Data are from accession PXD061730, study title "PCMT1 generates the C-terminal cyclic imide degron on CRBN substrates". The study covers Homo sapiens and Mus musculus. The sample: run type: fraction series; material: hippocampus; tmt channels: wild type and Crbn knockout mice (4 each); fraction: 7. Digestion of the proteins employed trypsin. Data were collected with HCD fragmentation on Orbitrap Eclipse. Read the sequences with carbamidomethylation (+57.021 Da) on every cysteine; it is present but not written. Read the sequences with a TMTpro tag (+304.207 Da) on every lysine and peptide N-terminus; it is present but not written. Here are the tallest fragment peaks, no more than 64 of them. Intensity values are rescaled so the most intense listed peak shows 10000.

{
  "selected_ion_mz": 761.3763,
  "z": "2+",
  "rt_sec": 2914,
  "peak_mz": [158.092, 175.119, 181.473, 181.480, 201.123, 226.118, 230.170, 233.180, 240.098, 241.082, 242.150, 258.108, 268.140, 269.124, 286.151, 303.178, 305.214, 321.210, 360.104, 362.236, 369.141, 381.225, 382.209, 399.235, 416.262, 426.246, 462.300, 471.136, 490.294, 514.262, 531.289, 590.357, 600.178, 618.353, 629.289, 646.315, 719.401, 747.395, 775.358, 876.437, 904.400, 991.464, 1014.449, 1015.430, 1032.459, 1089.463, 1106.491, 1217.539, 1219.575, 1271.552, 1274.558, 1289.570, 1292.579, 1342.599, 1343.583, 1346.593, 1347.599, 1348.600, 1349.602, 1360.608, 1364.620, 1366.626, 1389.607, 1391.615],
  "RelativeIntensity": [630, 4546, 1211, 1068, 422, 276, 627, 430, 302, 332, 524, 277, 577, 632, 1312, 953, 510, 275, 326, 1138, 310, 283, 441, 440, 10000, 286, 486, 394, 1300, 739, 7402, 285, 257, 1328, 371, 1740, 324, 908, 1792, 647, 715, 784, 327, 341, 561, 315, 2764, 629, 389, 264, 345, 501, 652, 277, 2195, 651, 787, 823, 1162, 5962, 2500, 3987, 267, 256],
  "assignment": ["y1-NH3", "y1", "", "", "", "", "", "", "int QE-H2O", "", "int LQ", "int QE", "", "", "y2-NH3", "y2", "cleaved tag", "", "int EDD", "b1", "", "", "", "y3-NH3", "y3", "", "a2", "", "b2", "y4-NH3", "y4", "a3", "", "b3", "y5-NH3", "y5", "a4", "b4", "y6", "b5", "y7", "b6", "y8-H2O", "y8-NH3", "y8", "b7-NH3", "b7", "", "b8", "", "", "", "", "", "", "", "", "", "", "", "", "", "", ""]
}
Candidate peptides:
1. GQQEEDDLQR | very strong
PTMs: only the fixed ones | Formula: C55[13C]7H101N17[15N]2O25 | Monoisotopic mass: 1520.7392 Da | Mass error: -0.7 ppm | Share of listed intensity explained: 60% | Backbone bonds with an ion: 9 of 9 | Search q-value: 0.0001